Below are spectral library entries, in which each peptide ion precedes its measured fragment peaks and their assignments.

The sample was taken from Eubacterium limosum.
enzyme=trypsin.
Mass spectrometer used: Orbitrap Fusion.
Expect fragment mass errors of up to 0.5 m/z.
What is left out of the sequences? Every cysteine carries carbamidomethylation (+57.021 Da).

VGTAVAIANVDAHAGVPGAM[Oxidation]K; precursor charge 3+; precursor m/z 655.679
213.29=2
311.17=5 b4-H2O
329.13=5 b4
359.21=6
365.34=2
382.32=6
400.31=6
410.35=11 b5-H2O
411.23=5
422.34=2
428.28=6 b5
429.16=2 b5 isotope
454.47=3
470.25=12
471.36=2
478.01=18 y10²⁺
478.93=3
481.38=11 b6-H2O
499.43=3 b6
507.86=2
519.26=34 y5
520.21=5 y5 isotope
535.58=8 y11²⁺
539.61=4
566.43=2
576.28=2
576.89=3
577.66=2
585.04=7
588.69=2
592.02=5
592.73=3
594.32=4
595.46=2
597.90=66
599.83=14
600.85=3
602.45=2
603.90=3
605.05=2
610.73=2
612.43=6 b7
617.03=6
618.40=3 y6
619.94=100
620.88=12
624.60=2
626.11=22
626.87=20
628.90=8
630.32=2
633.27=2
634.30=7
635.40=5
636.97=4
637.91=7
642.07=25 y13²⁺
642.92=7
644.05=3
646.38=6
647.34=10
649.82=16 prec-H2O³⁺
665.57=3
674.58=12 b15²⁺
675.48=2
677.53=52 y14²⁺
678.42=8
679.38=3
683.23=5
710.09=4
714.80=3
715.55=6
722.60=2
724.24=22 b16²⁺
725.18=2
734.04=47 y15²⁺
735.06=4
737.46=3
746.49=2 y8
763.80=2
769.40=61 y16²⁺
770.10=71
771.46=5
787.12=2
796.47=3
819.26=56 y17²⁺
820.17=6
840.46=19
841.49=6
846.18=2
855.05=16
855.96=2
880.44=3
905.65=7
924.68=3
933.91=4
951.47=2
952.57=3
1011.61=7 b11
1138.00=3
Confidence: confident

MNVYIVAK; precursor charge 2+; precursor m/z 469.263
185.20=4
201.10=10 y2-NH3
218.15=11 y2
229.10=11 b2-NH3
246.02=61 b2
247.00=8
299.20=6 y3-H2O
306.78=2
317.13=17 y3 or a3
318.13=3
327.11=6 b3-H2O
345.17=38 b3
346.59=7
363.87=5
371.23=7
372.73=8
373.97=6
377.53=2
379.59=3
384.61=2
403.59=2
404.19=2
412.51=3
416.14=3
418.17=8
419.15=4
420.08=3
421.13=4
422.92=2
425.37=3
426.28=3
430.22=19 y4
431.30=4 y4 isotope
432.31=4
434.02=65
434.97=3
436.18=3
437.15=4
438.87=4
441.43=5
442.63=13
443.54=6
445.91=3
447.72=8
448.54=16
449.32=4
450.88=6
451.77=9
454.36=12
455.21=4
457.09=2
457.87=9
460.03=17 prec-H2O²⁺
460.91=73
462.75=42
463.68=4
464.85=2
479.38=5
483.70=2
484.34=7
490.39=3
491.24=9 b4-NH3
507.93=8
526.64=4
544.57=2
547.39=2
560.21=2
568.27=7
587.85=5
589.62=5
590.50=3
593.31=81 y5
594.33=25 y5 isotope
595.11=4
595.95=3
597.60=20
598.32=3
598.97=5
604.22=5 b5-NH3
612.40=10
617.29=2
621.25=6 b5
622.43=3 b5 isotope
630.81=2
652.32=2
667.53=2
691.35=3
692.38=100 y6
693.32=34 y6 isotope
694.32=2
712.40=3
720.16=4
721.41=2
736.35=3
737.84=2
774.48=4
789.41=4 y7-NH3
790.36=4
806.48=53 y7
807.56=26 y7 isotope
Confidence: confident

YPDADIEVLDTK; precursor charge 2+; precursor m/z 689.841
212.30=2
213.19=4
230.23=5 y2-H2O
233.30=3 a2
248.23=33 y2
261.25=6 b2
284.25=3
345.24=3 y3-H2O
363.21=9 y3
376.28=6 b3
399.28=2
411.26=2
419.28=4 a4
447.22=4 b4
450.42=2
457.18=2
467.03=2
476.29=11 y4
477.33=2 y4 isotope
494.34=2
510.81=3
512.16=4
523.31=2
544.43=3
545.32=3
552.01=2
562.22=16 b5
563.12=2 b5 isotope
568.29=2
575.44=11 y5
576.63=2 y5 isotope
588.21=2
599.66=4
606.37=2
608.50=100 y11²⁺
609.39=6
631.42=4
632.43=3
636.26=2
637.25=7
641.37=3
642.48=3
645.37=4
647.12=7
648.07=2
650.38=2
654.10=3
657.39=2 b6-H2O
658.16=2
663.52=4
664.39=2
666.70=2
667.49=3
668.36=3
669.45=2
671.74=8
672.39=8
675.74=36
676.66=14
677.41=2
678.32=3
679.68=3
680.88=51 prec-H2O²⁺
682.11=2
704.43=23 y6
705.41=7 y6 isotope
731.30=3
740.44=3
756.82=2
799.60=2 y7-H2O
804.51=7 b7
815.48=2
817.54=17 y7
818.48=8 y7 isotope
853.34=2
854.54=2
858.39=2
885.48=3 b8-H2O
903.54=4 b8
904.39=3 b8 isotope
919.24=3
932.61=28 y8
933.50=8 y8 isotope
948.19=2
968.53=7
969.62=2
988.81=2
1003.62=20 y9
1004.57=4 y9 isotope
1016.58=7 b9
1017.68=5 b9 isotope
1113.61=3 b10-H2O
1114.58=2 b10-H2O isotope
1118.71=34 y10
1119.73=13 y10 isotope
1131.54=42 b10
1132.57=18 b10 isotope
1133.19=3
1215.73=10 y11
1216.75=9 y11 isotope
Confidence: confident

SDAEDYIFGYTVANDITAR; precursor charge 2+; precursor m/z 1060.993
347.30=10 y3
460.44=9 y4
500.28=5 b5-H2O
518.31=3 b5
575.46=10 y5
592.32=4
663.22=11 b6-H2O
681.24=10 b6
682.39=4 b6 isotope
689.44=43 y6
690.46=16 y6 isotope
739.41=5
742.47=3 y7-H2O
749.46=3
760.47=100 y7
761.45=35 y7 isotope
776.22=9
794.28=39 b7
795.31=15 b7 isotope
796.34=4
859.58=39 y8
860.58=15 y8 isotope
869.59=5
923.40=11 b8-H2O
924.46=5
941.39=48 b8
942.48=19 b8 isotope
943.54=7
960.52=97 y9
961.58=42 y9 isotope
962.45=8
980.34=8
996.64=3
998.57=15 b9
999.54=7 b9 isotope
1040.25=7
1043.80=9
1044.58=8
1052.43=27
1123.66=20 y10
1124.66=13 y10 isotope
1125.54=4
1134.50=3
1143.44=12 b10-H2O
1144.62=9 b10-H2O isotope
1145.55=5
1161.56=49 b10
1162.54=25 b10 isotope
1163.64=15
1180.66=80 y11
1181.65=52 y11 isotope
1182.76=13
1221.16=3
1244.72=5 b11-H2O
1245.58=7 b11-NH3
1262.63=15 b11
1263.48=10 b11 isotope
1310.73=5 y12-NH3
1311.71=4 y12-NH3 isotope
1327.74=99 y12
1328.75=71 y12 isotope
1329.80=25
1333.88=10
1334.73=7
1343.65=53 b12-H2O
1344.67=24 b12-H2O isotope
1345.60=7
1361.62=15 b12
1362.65=7 b12 isotope
1391.13=3
1414.68=15 b13-H2O
1415.75=11 b13-H2O isotope
1424.01=3
1432.63=18 b13
1433.67=10 b13 isotope
1434.84=3
1440.76=26 y13
1441.69=16 y13 isotope
1442.60=11
1530.65=3
1546.89=6
1547.79=5
1603.86=11 y14
1604.87=9 y14 isotope
1661.76=5 b15
1662.86=7
1718.86=3 y15
1719.87=3 y15 isotope
1756.90=5 b16-H2O
1757.78=10 b16-NH3
1758.82=4 b16-NH3 isotope
1774.79=14 b16
1775.74=14 b16 isotope
1776.91=5
1857.88=3 b17-H2O
1858.83=4 b17-NH3
1875.91=4 b17
1876.86=6 b17 isotope
1946.97=5 b18
1947.96=7 b18 isotope
Confidence: confident

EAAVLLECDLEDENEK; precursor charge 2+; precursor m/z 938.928
325.23=5
353.12=14 b4-H2O
371.23=3 b4
390.31=13 y3
439.29=4
453.27=3
466.24=17 b5-H2O
484.38=12 b5
498.52=4
501.27=7 y4-H2O
502.26=4
519.44=11 y4
520.28=6
551.43=3
579.36=5 b6-H2O
597.41=18 b6
598.37=5 b6 isotope
617.31=5 y5-NH3
622.31=3
631.11=3
634.39=56 y5
635.35=9 y5 isotope
640.48=3
655.40=4
667.23=3
686.54=3
698.50=4 a7
700.55=3
708.55=10 b7-H2O
726.46=27 b7
727.29=7 b7 isotope
743.31=3
745.12=14 y12-H2O²⁺
754.09=7
759.80=8
760.72=6
762.71=4
763.35=41 y6
764.33=4 y6 isotope
773.47=4
803.90=13
857.48=3
858.36=3
869.55=4
876.39=10 y7
877.55=3 y7 isotope
886.55=6 b8
888.50=3
898.42=6
902.61=3
920.64=6
921.60=11
928.96=4
930.15=18 prec-H2O²⁺
962.14=3
984.55=4
991.41=17 y8
992.41=5 y8 isotope
1001.52=11 b9
1019.81=4
1043.49=4
1096.58=3 b10-H2O
1114.61=25 b10
1115.62=12 b10 isotope
1133.37=13
1134.55=9
1135.57=5
1144.56=4
1151.58=70 y9
1152.54=14 y9 isotope
1153.41=4
1225.82=5
1243.64=42 b11
1244.72=17 b11 isotope
1245.56=6
1262.57=11 y10-H2O
1263.59=9 y10-H2O isotope
1280.50=100 y10
1281.67=27 y10 isotope
1282.67=3
1343.74=3
1358.71=20 b12
1359.81=8 b12 isotope
1374.62=4
1375.78=3
1376.71=4
1393.64=59 y11
1394.66=27 y11 isotope
1456.91=3
1487.84=23 b13
1488.76=13
1489.80=3
1506.69=26 y12
1507.74=18 y12 isotope
1601.72=11 b14
1602.71=3 b14 isotope
1605.75=4 y13
1606.71=4 y13 isotope
1730.87=7
1731.78=3
Confidence: confident

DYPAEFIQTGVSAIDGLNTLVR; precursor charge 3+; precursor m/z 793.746
274.10=14 y2
500.94=43 y9²⁺
569.21=13
579.91=24 y11²⁺
602.35=14 y5
614.94=10
646.28=17
655.61=11
658.02=27 y13²⁺
659.11=20
669.80=17
672.95=35
681.45=68 b13-H2O²⁺
682.26=50
683.45=14
695.48=49
697.48=25 y6-H2O
701.43=28
708.56=40 y14²⁺
715.41=30 y6
716.51=11 y6 isotope
723.28=32 b6
724.68=20
733.28=12
737.42=30
738.70=17
741.76=11
746.94=35 b14²⁺
747.86=33
748.55=13
752.77=34
754.23=13
758.73=44
759.49=29
762.54=15
763.73=38
764.96=12
765.57=12
766.34=16
767.42=30
768.27=40
768.93=14
770.64=10
772.25=17
773.08=50
774.09=17
776.61=40
777.40=61
778.46=41
779.64=32
782.15=67
784.50=13
785.45=30
786.42=20
787.82=15 prec-H2O³⁺
829.58=30
832.91=23 b16²⁺
836.53=31 b7
837.51=21 b7 isotope
843.74=18
867.84=11
869.40=13
887.49=100 y8
888.50=69 y8 isotope
889.57=12
894.38=11
901.14=19
902.76=17 y17²⁺
903.77=13
909.39=14
921.79=20
934.06=13
937.60=13
947.60=16
955.04=17
965.39=16
966.78=16
967.69=35
975.31=15
976.30=11
987.31=10
988.18=21
1000.54=44 y9
1001.51=43
1002.72=41
1016.79=18
1043.21=15
1045.06=40
1051.48=53 y20²⁺
1052.55=22
1053.61=23 b20²⁺ or y10-H2O
1068.09=14
1094.42=17
1103.47=15
1104.34=11
1118.59=14
1140.92=14
1153.08=12
1361.75=11
1362.51=18
Confidence: confident